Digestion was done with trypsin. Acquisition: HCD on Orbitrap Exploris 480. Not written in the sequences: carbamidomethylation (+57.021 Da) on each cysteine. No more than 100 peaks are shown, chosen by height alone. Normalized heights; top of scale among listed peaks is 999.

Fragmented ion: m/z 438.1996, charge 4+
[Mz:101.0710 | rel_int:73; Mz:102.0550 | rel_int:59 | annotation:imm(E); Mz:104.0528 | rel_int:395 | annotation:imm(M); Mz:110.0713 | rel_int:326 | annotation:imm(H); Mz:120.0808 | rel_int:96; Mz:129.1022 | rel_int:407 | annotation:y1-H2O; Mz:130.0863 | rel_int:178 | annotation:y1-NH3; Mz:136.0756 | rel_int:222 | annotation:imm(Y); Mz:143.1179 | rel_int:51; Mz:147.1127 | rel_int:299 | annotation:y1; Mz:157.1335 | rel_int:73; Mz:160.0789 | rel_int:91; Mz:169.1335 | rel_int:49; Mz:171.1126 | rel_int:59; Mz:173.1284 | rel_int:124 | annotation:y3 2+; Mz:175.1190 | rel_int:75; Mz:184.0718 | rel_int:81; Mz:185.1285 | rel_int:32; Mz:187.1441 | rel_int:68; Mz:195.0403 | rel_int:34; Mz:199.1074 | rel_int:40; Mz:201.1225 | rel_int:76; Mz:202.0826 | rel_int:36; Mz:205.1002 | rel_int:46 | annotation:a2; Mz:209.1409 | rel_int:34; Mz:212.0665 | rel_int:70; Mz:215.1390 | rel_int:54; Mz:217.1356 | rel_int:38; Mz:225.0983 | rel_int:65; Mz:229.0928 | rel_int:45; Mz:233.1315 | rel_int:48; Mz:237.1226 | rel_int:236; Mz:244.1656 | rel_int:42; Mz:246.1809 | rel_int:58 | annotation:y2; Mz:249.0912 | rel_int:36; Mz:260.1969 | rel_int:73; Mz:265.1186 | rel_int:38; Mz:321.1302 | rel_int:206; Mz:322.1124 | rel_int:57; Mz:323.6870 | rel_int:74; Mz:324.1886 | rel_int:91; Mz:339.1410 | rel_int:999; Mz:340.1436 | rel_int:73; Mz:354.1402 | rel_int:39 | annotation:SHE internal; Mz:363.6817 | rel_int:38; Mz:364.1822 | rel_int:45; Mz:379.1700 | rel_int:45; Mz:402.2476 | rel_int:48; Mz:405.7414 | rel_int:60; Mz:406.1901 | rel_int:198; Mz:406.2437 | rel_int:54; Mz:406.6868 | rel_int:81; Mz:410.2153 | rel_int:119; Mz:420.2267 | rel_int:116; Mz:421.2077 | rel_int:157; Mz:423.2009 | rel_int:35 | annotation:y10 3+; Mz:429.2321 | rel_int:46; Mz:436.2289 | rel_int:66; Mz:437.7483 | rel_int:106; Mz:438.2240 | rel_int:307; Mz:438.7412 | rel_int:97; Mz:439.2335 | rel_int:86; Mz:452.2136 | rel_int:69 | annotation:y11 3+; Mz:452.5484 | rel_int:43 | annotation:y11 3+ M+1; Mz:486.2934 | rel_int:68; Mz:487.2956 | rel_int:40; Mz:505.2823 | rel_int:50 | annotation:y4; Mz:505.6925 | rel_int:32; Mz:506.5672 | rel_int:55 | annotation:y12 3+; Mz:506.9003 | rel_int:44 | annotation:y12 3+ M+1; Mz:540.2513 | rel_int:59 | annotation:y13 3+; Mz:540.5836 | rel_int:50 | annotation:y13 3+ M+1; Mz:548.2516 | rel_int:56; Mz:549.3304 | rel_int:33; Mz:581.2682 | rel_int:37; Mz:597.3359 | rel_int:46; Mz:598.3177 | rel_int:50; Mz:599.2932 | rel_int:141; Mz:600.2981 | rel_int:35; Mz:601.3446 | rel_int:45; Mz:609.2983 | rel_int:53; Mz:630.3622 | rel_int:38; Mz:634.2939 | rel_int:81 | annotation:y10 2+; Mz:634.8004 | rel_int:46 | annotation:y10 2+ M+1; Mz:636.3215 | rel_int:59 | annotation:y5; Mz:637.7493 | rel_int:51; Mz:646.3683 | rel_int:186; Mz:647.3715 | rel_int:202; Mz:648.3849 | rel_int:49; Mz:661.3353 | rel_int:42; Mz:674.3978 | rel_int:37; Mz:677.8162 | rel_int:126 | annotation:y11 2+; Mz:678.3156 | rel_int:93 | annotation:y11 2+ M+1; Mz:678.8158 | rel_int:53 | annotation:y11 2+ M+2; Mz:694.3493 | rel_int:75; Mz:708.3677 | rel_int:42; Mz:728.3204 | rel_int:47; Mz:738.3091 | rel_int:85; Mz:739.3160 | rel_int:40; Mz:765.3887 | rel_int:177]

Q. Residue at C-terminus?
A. K = lysine.

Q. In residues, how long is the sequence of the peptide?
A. Peptide length = 14 residues.

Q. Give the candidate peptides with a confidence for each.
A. MTYSHEVEHMCVVK - confident, 99%

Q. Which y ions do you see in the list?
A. y1, y2, y3, y4, y5, y10, y11, y12 and y13.